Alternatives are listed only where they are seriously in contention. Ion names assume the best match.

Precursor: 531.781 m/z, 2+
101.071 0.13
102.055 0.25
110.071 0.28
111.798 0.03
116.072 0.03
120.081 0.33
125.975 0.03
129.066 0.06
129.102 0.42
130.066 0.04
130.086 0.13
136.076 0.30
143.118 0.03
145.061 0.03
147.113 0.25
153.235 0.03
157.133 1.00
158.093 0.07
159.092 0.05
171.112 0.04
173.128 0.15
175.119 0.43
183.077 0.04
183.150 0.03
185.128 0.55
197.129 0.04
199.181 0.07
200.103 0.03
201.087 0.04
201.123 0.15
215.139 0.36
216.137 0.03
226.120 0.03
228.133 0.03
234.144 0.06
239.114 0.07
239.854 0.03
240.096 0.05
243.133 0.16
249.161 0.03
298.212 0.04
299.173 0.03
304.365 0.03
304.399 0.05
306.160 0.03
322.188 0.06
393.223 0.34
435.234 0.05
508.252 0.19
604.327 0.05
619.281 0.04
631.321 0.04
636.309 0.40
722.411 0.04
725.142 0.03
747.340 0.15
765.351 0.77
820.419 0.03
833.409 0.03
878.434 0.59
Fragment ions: {"175.119": "y1 +R", "322.188": "y2 +F", "393.223": "y3 +A", "508.252": "y4 +D", "636.309": "y5 +Q", "765.351": "y6 +E", "878.434": "y7 +I", "185.128": "b2 +AL", "298.212": "b3 +I", "158.093": "y1-NH3", "619.281": "y5-NH3", "747.340": "y6-H2O", "157.133": "a2", "215.139": "IE-CO internal", "243.133": "IE internal", "101.071": "Q immonium", "102.055": "E immonium", "120.081": "F immonium"}
Possible peptides:
1. ALIEQDAFR, 99%
Formula: C47H75N13O15
Monoisotopic mass: 1061.5506 Da
Source protein: EF-hand domain-containing protein (PCOR1329_LOCUS43942, A0ABN9TZY2)
Location: 295-303
Precursor neutral mass: 1061.547 Da
Stretches of unproven order: A1-L2

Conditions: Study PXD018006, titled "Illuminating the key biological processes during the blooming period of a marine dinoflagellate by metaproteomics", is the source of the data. Taxon: Prorocentrum donghaiense. Digested with trypsin. Spectra were acquired by HCD fragmentation; the instrument was Q Exactive HF.